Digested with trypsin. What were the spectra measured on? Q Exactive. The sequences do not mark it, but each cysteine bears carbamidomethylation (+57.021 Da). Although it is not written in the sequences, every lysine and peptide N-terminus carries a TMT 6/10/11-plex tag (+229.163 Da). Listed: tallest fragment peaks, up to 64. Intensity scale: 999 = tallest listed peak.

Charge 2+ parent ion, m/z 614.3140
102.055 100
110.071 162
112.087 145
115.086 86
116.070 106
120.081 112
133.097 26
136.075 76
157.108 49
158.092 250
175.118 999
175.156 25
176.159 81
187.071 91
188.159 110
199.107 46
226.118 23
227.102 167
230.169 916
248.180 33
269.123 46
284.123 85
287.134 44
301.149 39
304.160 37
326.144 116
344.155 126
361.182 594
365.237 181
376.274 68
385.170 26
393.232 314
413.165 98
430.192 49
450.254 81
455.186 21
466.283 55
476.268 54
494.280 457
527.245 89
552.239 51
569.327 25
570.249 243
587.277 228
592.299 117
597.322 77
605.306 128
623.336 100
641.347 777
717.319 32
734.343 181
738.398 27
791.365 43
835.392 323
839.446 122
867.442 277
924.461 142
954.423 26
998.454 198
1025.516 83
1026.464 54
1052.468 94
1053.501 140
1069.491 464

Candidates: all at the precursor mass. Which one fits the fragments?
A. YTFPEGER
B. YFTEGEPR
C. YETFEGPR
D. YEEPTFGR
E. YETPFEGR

A, sequence YTFPEGER. A count of matched b and y ions gives 13 for A, 6 for B, 6 for C, 4 for D and 8 for E.

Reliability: very high
Peak labels: 102.055 -> E immonium; 112.087 -> R-NH3 immonium; 120.081 -> F immonium; 136.075 -> Y immonium; 157.108 -> y1-H2O; 158.092 -> y1-NH3; 175.118 -> y1; 187.071 -> internal-EG; 199.107 -> internal-PE-CO; 227.102 -> internal-PE; 230.169 -> tag ion; 284.123 -> internal-PEG; 287.134 -> y2-NH3; 304.160 -> y2; 344.155 -> y3-NH3; 361.182 -> y3; 365.237 -> a1; 393.232 -> b1; 413.165 -> internal-PEGE; 466.283 -> a2; 476.268 -> b2-H2O; 494.280 -> b2; 570.249 -> y5-NH3; 587.277 -> y5; 605.306 -> prec-H2O 2+; 623.336 -> b3-H2O; 641.347 -> b3; 717.319 -> y6-NH3; 734.343 -> y6; 738.398 -> b4; 835.392 -> y7; 839.446 -> a5; 867.442 -> b5; 924.461 -> b6; 1025.516 -> a7; 1053.501 -> b7